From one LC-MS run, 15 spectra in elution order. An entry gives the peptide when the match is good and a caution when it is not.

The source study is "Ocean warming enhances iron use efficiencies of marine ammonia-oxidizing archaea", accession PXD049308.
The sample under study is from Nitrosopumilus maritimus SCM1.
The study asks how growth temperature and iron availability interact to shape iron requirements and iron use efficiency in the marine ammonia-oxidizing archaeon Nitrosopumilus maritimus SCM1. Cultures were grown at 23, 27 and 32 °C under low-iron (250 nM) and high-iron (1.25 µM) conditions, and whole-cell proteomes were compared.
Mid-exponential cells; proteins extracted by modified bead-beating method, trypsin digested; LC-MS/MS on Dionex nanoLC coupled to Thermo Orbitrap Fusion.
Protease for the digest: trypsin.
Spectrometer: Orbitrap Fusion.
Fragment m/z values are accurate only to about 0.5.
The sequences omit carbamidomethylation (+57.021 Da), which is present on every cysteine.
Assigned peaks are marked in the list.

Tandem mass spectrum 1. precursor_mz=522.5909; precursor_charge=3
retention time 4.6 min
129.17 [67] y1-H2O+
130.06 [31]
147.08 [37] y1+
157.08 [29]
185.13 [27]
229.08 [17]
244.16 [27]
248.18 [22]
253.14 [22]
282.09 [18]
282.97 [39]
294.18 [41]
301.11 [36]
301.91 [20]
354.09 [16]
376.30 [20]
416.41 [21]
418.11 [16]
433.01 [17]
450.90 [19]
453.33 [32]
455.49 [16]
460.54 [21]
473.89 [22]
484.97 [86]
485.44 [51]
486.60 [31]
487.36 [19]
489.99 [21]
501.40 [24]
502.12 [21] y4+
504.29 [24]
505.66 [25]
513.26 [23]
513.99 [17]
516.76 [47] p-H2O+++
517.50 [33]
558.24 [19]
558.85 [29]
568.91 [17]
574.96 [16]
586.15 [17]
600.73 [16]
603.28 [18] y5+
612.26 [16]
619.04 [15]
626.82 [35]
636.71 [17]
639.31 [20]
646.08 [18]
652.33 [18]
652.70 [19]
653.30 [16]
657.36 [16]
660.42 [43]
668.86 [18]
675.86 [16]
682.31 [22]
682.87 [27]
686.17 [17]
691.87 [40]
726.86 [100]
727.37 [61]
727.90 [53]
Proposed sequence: EQFSRDAETINQK
Confidence in the match: 0.50
Not ruled out: another sequence or form [0.50]

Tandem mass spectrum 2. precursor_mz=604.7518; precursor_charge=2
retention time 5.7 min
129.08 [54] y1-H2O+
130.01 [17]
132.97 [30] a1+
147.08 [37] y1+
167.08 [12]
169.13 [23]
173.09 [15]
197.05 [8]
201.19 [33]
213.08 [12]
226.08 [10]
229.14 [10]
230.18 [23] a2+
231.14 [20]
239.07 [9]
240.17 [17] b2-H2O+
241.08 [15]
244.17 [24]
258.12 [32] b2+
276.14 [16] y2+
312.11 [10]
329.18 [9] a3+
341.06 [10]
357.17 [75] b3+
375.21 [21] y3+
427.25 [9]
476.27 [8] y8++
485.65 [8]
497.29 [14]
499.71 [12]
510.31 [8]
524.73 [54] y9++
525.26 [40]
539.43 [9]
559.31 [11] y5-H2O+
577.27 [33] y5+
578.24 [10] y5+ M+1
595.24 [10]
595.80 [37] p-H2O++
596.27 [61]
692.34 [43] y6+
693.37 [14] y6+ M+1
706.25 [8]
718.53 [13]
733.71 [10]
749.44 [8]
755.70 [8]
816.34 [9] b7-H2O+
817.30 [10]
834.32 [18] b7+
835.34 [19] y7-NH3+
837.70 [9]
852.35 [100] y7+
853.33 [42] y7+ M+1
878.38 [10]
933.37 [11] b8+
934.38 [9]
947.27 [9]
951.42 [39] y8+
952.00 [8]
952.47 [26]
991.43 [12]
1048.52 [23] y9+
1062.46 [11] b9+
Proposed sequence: CPVCDSDVEK
Confidence in the match: 0.99
Not ruled out: -
PTMs: only the fixed ones
Calculated monoisotopic mass: 1207.4849 Da
Bond coverage: 8 of 9
Protein's organism: Nitrosopumilus maritimus

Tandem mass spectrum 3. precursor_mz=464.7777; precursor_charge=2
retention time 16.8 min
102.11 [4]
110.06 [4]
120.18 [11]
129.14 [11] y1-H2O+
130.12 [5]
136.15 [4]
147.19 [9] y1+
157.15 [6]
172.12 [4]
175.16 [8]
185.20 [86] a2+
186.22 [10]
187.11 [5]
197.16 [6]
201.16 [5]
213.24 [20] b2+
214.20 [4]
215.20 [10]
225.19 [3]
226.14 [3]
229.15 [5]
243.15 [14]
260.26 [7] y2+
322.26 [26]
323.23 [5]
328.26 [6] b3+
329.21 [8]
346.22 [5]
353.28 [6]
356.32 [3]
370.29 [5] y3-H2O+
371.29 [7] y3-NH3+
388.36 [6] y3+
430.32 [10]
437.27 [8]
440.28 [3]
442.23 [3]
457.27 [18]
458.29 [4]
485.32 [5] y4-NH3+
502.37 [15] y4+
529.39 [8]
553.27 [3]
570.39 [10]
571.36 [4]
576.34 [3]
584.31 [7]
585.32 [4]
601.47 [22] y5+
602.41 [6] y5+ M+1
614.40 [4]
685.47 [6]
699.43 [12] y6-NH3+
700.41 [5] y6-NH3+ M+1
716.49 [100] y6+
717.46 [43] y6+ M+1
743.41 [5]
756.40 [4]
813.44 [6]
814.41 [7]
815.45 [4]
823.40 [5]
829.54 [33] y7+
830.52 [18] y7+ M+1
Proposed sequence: VLDVNQLK
Confidence in the match: 0.99
Not ruled out: -
PTMs: none
Calculated monoisotopic mass: 927.5389 Da
Bond coverage: 7 of 7
Protein's organism: Nitrosopumilus maritimus

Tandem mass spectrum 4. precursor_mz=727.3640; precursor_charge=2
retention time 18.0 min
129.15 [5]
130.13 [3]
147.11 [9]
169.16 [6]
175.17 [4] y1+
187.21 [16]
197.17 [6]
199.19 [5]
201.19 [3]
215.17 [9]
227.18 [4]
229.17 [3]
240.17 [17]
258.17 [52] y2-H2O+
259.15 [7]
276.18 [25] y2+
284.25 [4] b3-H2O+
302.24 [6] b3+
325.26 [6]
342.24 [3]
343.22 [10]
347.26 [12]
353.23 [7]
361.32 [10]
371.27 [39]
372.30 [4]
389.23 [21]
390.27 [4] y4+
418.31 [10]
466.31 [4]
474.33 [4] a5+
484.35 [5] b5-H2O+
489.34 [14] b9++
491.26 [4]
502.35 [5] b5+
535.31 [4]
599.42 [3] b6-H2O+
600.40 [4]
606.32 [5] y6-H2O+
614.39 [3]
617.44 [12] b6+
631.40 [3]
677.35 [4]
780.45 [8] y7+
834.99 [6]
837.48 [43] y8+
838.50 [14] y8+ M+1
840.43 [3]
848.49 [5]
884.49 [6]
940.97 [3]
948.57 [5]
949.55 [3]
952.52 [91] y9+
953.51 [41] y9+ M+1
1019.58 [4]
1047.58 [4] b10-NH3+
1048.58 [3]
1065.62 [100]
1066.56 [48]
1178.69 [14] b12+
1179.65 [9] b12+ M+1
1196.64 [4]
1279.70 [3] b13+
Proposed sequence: VAMVTDGRFSGGTR
Confidence in the match: 0.99
Not ruled out: -
PTMs: none
Calculated monoisotopic mass: 1452.7143 Da
Bond coverage: 8 of 13
Protein's organism: Nitrosopumilus maritimus

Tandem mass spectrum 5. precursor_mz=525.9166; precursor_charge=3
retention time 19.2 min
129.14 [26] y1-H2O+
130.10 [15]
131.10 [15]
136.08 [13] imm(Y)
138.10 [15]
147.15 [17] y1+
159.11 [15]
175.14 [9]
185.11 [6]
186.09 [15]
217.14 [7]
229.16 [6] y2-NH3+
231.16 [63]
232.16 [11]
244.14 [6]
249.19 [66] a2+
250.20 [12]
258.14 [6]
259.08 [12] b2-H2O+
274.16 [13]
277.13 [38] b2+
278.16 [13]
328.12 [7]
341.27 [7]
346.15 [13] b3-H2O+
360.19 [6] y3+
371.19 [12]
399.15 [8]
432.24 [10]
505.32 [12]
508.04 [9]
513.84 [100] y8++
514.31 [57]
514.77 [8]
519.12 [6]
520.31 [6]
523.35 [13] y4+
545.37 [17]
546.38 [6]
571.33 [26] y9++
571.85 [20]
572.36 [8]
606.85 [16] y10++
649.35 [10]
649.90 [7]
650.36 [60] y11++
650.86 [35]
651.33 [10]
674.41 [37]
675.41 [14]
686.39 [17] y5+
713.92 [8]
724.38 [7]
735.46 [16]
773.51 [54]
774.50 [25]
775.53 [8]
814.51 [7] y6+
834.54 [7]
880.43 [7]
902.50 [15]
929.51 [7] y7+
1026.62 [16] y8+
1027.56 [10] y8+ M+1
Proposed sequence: EFSADPDKYYNVK
Confidence in the match: 0.99
Not ruled out: -
PTMs: none
Calculated monoisotopic mass: 1574.7253 Da
Bond coverage: 10 of 12
Protein's organism: Nitrosopumilus maritimus

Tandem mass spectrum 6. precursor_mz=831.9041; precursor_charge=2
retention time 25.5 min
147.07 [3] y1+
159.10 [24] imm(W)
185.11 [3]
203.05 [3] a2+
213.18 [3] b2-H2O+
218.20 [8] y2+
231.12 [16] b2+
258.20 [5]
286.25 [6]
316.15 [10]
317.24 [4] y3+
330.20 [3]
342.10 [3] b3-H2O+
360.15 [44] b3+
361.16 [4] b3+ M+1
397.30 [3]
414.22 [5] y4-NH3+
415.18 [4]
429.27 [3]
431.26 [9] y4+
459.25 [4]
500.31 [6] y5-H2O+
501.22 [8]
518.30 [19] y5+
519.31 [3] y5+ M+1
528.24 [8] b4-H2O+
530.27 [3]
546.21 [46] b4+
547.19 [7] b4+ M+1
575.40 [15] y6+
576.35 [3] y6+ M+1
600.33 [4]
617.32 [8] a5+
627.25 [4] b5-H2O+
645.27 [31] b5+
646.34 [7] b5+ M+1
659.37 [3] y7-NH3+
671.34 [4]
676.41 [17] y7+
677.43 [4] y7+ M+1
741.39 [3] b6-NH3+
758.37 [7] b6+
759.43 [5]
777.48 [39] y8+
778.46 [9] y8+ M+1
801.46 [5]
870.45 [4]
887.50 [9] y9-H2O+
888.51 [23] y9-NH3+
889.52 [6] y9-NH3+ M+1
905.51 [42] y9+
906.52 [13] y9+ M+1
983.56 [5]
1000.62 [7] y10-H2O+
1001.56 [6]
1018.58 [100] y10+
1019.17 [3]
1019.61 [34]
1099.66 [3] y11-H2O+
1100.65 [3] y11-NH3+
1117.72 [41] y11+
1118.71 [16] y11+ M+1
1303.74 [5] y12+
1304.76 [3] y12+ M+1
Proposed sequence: DDEWVIQTTGSNVAK
Confidence in the match: 0.99
Not ruled out: -
PTMs: none
Calculated monoisotopic mass: 1661.7897 Da
Bond coverage: 13 of 14
Protein's organism: Nitrosopumilus maritimus

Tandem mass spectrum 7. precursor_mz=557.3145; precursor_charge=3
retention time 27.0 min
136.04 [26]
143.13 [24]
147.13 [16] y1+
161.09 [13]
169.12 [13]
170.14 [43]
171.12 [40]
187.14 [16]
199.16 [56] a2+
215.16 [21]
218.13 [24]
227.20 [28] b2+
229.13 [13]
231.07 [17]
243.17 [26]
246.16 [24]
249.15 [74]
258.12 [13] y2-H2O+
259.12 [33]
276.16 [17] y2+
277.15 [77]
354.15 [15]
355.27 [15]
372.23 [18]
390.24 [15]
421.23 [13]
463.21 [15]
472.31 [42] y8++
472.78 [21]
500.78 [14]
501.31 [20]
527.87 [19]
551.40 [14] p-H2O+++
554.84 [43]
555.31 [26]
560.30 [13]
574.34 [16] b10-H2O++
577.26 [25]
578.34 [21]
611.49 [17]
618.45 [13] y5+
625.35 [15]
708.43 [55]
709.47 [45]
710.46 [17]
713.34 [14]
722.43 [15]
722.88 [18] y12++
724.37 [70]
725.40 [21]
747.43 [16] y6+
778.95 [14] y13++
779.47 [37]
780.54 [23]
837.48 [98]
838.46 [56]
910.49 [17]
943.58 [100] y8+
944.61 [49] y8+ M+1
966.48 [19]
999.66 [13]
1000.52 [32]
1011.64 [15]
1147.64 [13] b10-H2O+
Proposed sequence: ILEELEPVEIKTEK
Confidence in the match: 0.99
Not ruled out: -
PTMs: none
Calculated monoisotopic mass: 1668.9186 Da
Bond coverage: 7 of 13
Protein's organism: Nitrosopumilus maritimus

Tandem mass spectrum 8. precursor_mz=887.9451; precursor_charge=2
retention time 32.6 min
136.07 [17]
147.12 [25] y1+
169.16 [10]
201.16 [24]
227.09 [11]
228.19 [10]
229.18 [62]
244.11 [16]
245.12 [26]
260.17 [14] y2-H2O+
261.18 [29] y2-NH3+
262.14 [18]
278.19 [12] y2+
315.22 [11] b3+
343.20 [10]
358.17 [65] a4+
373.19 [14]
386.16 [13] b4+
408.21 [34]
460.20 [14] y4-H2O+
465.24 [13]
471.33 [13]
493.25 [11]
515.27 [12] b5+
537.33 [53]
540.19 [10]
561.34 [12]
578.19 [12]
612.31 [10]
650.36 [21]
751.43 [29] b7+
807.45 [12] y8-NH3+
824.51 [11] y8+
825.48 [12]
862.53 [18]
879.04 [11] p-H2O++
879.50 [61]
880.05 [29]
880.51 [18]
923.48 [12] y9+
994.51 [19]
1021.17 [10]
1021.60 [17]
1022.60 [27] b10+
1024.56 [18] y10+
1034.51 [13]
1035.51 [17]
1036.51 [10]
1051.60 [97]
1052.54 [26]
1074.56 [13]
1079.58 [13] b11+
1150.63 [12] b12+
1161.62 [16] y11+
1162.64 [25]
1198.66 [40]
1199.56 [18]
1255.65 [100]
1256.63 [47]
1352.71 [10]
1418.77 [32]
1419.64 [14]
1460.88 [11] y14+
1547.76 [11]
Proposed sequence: NTVAEVHTVAGAFEAMK
Confidence in the match: 0.99
Not ruled out: -
PTMs: none
Calculated monoisotopic mass: 1773.8720 Da
Bond coverage: 12 of 16
Protein's organism: Nitrosopumilus maritimus

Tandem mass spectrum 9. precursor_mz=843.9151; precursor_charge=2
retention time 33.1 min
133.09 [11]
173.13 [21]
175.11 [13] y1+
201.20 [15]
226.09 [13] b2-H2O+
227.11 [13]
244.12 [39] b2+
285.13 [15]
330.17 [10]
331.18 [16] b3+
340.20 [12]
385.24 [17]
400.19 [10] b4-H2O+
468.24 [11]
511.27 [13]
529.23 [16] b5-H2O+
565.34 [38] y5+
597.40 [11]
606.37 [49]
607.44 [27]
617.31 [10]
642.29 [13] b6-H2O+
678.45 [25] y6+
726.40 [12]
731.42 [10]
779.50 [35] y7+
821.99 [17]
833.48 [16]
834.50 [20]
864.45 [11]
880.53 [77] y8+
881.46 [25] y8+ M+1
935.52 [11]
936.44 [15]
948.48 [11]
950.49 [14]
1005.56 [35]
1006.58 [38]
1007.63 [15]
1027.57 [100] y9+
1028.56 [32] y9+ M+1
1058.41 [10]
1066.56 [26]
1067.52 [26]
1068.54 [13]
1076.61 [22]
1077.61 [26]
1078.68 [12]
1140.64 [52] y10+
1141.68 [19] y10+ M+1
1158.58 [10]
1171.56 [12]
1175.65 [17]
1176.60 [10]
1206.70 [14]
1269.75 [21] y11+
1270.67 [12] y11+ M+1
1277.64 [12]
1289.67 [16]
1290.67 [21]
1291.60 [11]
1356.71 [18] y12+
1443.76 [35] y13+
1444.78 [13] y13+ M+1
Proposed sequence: DQSSELFTTLSTTTR
Confidence in the match: 0.99
Not ruled out: -
PTMs: none
Calculated monoisotopic mass: 1685.8108 Da
Bond coverage: 10 of 14
Protein's organism: Nitrosopumilus maritimus

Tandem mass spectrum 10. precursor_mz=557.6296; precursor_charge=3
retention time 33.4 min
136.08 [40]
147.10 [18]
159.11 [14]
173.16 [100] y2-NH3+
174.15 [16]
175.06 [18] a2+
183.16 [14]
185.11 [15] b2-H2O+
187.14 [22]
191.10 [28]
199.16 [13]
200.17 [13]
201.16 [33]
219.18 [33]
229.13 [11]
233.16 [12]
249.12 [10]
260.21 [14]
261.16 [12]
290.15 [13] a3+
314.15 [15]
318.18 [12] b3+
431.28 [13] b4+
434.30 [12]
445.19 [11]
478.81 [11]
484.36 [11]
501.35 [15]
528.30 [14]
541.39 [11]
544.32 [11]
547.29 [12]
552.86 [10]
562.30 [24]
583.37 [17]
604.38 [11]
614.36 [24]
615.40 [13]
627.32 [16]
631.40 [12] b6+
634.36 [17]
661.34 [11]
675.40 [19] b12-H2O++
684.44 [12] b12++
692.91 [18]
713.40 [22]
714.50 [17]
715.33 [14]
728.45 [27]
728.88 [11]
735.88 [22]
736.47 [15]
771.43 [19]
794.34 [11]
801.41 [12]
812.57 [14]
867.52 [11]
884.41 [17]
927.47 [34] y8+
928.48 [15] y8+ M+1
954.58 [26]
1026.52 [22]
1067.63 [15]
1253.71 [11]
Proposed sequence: TTDISIILQERPNGN
Confidence in the match: 0.90
Not ruled out: -
PTMs: none
Calculated monoisotopic mass: 1669.8635 Da
Bond coverage: 5 of 14
Protein's organism: Nitrosopumilus maritimus

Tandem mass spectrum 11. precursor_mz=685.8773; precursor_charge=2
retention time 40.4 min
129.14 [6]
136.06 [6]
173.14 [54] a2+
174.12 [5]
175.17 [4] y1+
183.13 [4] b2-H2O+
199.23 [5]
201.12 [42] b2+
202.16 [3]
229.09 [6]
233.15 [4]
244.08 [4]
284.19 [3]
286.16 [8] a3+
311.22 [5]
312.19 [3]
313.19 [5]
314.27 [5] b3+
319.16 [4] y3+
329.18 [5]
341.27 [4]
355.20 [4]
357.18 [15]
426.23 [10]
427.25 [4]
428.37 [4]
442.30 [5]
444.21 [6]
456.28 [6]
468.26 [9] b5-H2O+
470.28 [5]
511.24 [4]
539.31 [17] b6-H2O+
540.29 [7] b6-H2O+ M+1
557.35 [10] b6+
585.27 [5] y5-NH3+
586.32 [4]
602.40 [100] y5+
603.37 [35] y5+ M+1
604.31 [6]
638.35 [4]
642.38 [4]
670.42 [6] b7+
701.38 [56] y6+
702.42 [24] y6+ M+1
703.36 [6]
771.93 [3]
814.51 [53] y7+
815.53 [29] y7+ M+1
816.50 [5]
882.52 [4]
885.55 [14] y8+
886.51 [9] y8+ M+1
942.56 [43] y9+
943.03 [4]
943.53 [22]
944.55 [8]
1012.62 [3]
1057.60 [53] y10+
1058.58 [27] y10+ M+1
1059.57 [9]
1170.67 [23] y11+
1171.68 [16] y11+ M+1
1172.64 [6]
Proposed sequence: SILDGAIVPWSGR
Confidence in the match: 0.99
Not ruled out: -
PTMs: none
Calculated monoisotopic mass: 1369.7354 Da
Bond coverage: 9 of 12
Protein's organism: Nitrosopumilus maritimus

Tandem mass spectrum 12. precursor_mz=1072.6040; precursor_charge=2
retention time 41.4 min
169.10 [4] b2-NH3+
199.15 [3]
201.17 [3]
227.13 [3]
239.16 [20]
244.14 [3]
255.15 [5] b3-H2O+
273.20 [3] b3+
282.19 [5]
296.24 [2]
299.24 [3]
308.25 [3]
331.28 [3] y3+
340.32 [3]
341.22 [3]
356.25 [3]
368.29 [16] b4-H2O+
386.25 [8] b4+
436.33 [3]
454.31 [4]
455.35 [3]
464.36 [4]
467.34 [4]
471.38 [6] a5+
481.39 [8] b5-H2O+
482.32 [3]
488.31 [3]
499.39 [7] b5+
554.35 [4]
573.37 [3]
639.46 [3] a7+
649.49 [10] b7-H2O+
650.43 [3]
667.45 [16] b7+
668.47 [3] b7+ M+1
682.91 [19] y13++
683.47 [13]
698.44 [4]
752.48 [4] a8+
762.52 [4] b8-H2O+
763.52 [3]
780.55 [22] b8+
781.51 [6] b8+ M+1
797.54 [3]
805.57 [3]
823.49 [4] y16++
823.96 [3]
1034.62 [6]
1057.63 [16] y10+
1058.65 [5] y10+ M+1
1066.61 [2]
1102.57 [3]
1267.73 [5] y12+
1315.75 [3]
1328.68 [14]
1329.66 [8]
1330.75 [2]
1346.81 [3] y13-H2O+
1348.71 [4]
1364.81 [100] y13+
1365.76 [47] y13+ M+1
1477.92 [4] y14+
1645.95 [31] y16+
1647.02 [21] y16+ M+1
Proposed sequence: GQSIIPAIPPIPGTEITQPSK
Confidence in the match: 0.90
Not ruled out: -
PTMs: none
Calculated monoisotopic mass: 2143.1889 Da
Bond coverage: 8 of 20
Protein's organism: Nitrosopumilus maritimus

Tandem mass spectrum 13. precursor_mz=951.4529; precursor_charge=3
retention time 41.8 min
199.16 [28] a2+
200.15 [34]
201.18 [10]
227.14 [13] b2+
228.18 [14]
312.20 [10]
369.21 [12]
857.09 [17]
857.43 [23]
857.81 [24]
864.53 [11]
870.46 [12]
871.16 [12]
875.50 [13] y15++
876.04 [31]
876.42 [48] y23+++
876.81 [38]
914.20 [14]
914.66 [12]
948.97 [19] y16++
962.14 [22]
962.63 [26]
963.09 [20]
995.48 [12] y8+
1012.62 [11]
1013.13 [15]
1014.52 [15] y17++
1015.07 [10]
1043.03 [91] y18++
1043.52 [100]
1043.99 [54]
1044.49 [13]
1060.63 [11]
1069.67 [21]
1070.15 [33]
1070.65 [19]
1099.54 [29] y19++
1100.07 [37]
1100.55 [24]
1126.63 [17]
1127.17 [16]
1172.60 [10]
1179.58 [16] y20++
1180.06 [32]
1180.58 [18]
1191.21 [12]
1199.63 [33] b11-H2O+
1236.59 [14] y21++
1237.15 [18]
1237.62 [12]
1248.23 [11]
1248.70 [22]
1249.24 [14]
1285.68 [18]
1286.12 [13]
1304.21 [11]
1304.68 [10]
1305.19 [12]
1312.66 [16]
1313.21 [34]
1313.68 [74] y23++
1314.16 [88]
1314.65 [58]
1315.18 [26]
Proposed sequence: IIGPNCIGMFNAANRLDCAFQGQER
Confidence in the match: 0.90
Not ruled out: -
PTMs: only the fixed ones
Calculated monoisotopic mass: 2851.3316 Da
Bond coverage: 9 of 24
Protein's organism: Nitrosopumilus maritimus

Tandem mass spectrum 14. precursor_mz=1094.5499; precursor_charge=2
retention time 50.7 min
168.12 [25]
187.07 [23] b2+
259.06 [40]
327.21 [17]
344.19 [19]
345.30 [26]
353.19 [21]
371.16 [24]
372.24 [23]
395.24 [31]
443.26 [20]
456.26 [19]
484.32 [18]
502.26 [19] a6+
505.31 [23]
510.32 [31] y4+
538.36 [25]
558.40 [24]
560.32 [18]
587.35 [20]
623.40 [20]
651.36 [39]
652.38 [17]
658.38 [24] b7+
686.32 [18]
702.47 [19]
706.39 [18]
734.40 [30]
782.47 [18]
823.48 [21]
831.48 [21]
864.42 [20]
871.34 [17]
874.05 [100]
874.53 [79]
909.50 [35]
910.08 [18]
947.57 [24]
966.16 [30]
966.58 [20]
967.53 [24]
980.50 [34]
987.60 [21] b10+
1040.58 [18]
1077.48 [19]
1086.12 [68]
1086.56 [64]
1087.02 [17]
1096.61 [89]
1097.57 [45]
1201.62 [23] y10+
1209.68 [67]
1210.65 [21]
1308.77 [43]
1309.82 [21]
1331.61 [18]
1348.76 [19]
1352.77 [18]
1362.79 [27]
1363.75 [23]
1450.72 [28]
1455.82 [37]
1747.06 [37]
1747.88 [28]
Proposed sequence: ADGSQAQITDLNVSYDIHLK
Confidence in the match: 0.60
Not ruled out: another sequence or form [0.40]

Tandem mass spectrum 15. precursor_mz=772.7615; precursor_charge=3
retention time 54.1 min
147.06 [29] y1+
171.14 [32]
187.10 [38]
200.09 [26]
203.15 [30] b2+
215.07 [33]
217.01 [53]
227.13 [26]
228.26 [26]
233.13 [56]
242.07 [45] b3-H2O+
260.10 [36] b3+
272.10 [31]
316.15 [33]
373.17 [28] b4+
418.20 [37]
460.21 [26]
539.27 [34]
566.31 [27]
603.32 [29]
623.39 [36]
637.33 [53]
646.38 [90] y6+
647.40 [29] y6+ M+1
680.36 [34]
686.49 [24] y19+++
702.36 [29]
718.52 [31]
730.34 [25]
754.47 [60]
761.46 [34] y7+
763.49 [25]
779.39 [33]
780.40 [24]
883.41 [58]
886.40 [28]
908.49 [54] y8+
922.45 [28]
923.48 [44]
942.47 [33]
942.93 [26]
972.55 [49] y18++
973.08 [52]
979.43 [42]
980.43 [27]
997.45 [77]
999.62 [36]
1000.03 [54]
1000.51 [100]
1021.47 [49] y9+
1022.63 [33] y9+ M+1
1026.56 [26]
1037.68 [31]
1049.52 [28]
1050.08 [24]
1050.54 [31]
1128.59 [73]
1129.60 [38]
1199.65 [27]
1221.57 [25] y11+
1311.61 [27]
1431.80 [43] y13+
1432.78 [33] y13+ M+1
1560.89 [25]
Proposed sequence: DSGIGITIKPIEAIFDPLTTSK
Confidence in the match: 0.99
Not ruled out: -
PTMs: none
Calculated monoisotopic mass: 2315.2624 Da
Bond coverage: 10 of 21
Protein's organism: Nitrosopumilus maritimus